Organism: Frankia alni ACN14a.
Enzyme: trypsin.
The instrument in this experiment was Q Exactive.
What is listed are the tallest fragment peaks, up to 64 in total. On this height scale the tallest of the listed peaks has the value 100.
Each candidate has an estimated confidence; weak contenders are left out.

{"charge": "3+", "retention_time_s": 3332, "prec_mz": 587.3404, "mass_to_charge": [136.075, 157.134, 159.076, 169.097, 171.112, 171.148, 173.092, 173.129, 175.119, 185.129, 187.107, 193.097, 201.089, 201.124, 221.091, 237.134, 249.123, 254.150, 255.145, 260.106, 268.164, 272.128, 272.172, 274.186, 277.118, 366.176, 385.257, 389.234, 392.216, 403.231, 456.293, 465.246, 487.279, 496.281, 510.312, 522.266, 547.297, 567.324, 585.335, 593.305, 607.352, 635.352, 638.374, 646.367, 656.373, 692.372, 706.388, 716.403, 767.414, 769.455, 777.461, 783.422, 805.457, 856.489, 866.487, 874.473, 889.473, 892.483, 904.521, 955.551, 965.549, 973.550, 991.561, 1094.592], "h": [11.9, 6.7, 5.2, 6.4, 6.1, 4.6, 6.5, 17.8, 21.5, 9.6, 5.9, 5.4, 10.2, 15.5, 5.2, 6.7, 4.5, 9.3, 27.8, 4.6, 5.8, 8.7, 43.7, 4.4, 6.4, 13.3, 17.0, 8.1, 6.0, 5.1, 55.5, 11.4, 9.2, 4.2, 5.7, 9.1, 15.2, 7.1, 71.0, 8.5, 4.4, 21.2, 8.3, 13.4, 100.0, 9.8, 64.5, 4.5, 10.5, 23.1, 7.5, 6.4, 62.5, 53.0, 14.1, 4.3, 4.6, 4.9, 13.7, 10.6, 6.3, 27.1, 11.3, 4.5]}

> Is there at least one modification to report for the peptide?
No, there is none to report.

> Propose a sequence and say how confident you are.
IDHVGIAVVSLAEAIPR (0.99)

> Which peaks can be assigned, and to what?
int(IA-28) = 157.134; int(VS-18) = 169.097; int(GI) = 171.112; int(AE-28) = 173.092; y1 = 175.119; int(IA) = 185.129; int(VS) = 187.107; int(AE) = 201.089; a2 = 201.124; int(HV) = 237.134; y2-17 = 255.145; y2 = 272.172; b3 = 366.176; y3 = 385.257; b8^2+ = 403.231; y4 = 456.293; b4 = 465.246; b10-18^2+ = 487.279; b10^2+ = 496.281; b5 = 522.266; y5-18 = 567.324; y5 = 585.335; a6 = 607.352; b6 = 635.352; y6 = 656.373; b7 = 706.388; y7 = 769.455; a8 = 777.461; b8 = 805.457; y8 = 856.489; b9 = 904.521; y9 = 955.551; b10-18 = 973.550; b10 = 991.561

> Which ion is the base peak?
The identity of the m/z 656.373 peak is y6: the last 6 residues (AEAIPR), charge 1+.